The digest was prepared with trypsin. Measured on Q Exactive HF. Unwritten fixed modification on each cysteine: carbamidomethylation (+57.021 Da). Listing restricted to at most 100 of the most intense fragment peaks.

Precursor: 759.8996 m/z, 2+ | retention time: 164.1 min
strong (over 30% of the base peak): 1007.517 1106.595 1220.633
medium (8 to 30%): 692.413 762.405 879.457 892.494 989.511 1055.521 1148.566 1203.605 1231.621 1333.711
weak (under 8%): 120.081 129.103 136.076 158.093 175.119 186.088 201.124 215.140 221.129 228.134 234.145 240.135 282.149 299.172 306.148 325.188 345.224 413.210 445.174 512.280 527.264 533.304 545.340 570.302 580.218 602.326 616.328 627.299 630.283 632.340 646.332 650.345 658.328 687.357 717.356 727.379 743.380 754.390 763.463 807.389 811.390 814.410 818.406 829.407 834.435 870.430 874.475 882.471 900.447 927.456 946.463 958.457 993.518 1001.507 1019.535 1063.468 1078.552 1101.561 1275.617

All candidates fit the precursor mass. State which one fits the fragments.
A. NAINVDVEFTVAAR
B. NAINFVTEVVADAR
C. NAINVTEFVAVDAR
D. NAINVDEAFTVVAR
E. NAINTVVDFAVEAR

Candidate D.

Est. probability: 99%
Explained peaks:
mz,ion
1220.63,y11+
1007.52,y9+
1106.60,y10+
892.49,y8+
1203.61,y11-NH3+
989.51,y9-H2O+
1333.71,y12+
692.41,y6+
874.48,y8-H2O+
299.17,b3+
186.09,b2+
175.12,y1+
627.30,b6+
158.09,a2+
545.34,y5+
282.15,b3-NH3+
120.08,immonium F
512.28,b5+
228.13,internal IN
345.22,y3+
201.12,internal TV
413.21,b4+